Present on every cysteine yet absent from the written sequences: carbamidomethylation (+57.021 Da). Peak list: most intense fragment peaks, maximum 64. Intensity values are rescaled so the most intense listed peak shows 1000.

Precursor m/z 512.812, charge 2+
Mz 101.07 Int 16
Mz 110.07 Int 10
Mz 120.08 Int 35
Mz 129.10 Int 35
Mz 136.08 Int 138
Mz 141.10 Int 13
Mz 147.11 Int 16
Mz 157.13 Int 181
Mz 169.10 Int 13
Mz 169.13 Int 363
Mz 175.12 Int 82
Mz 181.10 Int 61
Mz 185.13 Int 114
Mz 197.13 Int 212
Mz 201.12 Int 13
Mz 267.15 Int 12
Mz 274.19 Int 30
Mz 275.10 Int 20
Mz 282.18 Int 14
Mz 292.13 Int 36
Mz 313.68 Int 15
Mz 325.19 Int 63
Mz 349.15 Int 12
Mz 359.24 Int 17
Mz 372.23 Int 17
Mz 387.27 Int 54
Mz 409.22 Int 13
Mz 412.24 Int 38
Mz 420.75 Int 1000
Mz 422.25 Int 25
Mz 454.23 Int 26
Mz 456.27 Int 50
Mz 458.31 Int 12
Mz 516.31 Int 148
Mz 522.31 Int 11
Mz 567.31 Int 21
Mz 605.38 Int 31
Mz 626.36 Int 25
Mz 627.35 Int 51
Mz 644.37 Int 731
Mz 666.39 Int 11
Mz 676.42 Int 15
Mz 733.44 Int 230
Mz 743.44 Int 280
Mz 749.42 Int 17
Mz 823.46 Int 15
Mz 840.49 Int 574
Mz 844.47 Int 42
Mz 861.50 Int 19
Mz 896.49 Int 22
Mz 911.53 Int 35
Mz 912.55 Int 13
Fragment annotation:
  175.12 y1 +R
  274.19 y2 +V
  387.27 y3 +L
  516.31 y4 +E
  644.37 y5 +Q
  743.44 y6 +V
  372.23 y6++
  840.49 y7 +P
  420.75 y7++
  911.53 y8 +A
  456.27 y8++
  185.13 b2 +LA
  282.18 b3 +P
  626.36 y5-H2O
  627.35 y5-NH3
  313.68 y5-H2O++
  823.46 y7-NH3
  412.24 y7-NH3++
  157.13 a2
  169.13 int. PV-CO
  197.13 int. PV
  325.19 int. PVQ
  454.23 int. PVQE
  567.31 int. PVQEL
  666.39 int. PVQELV
  101.07 immonium Q
Possible identities:
1) LAPVQELVR | 99%
Modifications: none | Elemental formula: C46H81N13O13 | Matched intensity: 83% | Backbone bonds with an ion: 8 of 8 | Organism: Vibrio cholerae | Residues whose order the peaks leave open: none

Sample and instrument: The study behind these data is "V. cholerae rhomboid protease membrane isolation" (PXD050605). Material from Vibrio cholerae O1 biovar El Tor str. N16961 was analysed. The sample: strain: N16961; material: membrane fraction; fraction: gel band 10. Protease used: trypsin. Run on Orbitrap Fusion Lumos.